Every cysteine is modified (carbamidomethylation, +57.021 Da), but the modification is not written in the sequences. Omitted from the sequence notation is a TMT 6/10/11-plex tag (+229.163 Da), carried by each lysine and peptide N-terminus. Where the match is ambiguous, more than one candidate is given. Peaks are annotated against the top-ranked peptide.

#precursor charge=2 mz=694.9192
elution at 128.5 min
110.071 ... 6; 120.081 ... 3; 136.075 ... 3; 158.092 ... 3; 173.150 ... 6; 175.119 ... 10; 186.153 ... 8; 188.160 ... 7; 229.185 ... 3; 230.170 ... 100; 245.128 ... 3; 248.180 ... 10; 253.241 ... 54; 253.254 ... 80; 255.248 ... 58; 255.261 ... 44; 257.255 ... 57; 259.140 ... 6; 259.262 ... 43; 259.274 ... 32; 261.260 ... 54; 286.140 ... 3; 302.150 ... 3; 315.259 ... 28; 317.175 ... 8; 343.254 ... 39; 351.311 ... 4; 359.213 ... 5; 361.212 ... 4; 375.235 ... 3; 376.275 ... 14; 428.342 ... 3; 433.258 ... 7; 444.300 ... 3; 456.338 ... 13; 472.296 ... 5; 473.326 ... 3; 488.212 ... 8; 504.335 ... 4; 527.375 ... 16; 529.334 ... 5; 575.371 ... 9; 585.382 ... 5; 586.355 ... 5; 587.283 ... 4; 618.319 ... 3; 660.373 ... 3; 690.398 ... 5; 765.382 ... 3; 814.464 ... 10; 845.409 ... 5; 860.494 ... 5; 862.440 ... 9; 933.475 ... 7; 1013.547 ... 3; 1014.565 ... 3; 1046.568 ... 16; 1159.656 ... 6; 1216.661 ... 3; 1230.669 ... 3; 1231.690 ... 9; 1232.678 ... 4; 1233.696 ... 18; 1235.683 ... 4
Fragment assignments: 376.275 (y1 +K) | 504.335 (y2 +Q) | 575.371 (y3 +A) | 690.398 (y4 +D) | 343.254 (b1 +L) | 529.334 (b2 +W) | 586.355 (b3 +G) | 814.464 (b5 +LD) | 315.259 (a1) | 230.170 (whole tag)
Match: LWGLDAQK
Chance of being right: 0.99
Modifications: only the fixed ones; Monoisotopic mass: 1387.8229 Da; Error: +0.7 ppm; Share of listed intensity explained: 24%; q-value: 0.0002
Likely co-fragmented peptide: LIAPFGGEVTR [z=2] - 175.119 (y1) | 375.235 (y3) | 456.338 (b2) | 527.375 (b3) | 618.319 (y6) | 862.440 (y8) | 933.475 (y9) | 1046.568 (y10)

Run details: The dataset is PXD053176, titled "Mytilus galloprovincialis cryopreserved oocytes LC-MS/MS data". Organism(s): Mytilus galloprovincialis. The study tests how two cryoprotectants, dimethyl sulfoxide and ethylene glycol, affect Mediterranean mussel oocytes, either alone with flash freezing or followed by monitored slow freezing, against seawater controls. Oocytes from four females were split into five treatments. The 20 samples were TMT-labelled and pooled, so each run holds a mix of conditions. Protein extraction, acetone precipitation, TCEP reduction, iodoacetamide alkylation, trypsin digestion, TMT10plex labelling, multiplexing and pre-fractionation into 8 fractions; LC-ESI-MS/MS on an LTQ Orbitrap Elite. Sample details: material: oocytes; multiplexed conditions: seawater control, DMSO 1.5 M, ethylene glycol 1.5 M, each cryoprotectant with flash freezing or monitored slow freezing; fraction: 7. The protein sample was treated with trypsin for digestion. The instrument was LTQ Orbitrap Elite.